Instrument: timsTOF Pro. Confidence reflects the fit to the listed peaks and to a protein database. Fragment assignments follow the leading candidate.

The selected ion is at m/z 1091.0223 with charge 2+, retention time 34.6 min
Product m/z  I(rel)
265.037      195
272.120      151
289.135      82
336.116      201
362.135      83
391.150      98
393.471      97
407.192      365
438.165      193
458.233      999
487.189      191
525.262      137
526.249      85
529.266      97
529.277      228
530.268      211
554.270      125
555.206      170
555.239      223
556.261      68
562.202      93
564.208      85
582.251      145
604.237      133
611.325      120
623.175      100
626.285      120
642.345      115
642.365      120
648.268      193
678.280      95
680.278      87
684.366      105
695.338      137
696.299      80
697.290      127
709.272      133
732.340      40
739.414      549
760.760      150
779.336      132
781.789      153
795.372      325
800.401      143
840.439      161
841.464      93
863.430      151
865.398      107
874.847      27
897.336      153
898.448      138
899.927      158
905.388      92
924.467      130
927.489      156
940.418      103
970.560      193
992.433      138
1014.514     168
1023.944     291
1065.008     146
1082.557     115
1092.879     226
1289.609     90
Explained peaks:
mz,ion
336.12,b3
458.23,y4
529.28,y5
582.25,b5
642.37,y6
678.28,b6-H2O
696.30,b6
739.41,y7
795.37,b7
800.40,y16++
927.49,y9
1014.51,y10
Putative IDs:
#1 YGDVFNVSGDLSSTPIAPRDA	almost certain, 99%
Modified residues: none
Calculated mass: 2180.0386 Da
Intensity explained: 31%
Bond coverage: 10 of 20
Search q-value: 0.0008
Precursor neutral mass: 2180.030 Da
Peptide ends: one end was not made by the enzyme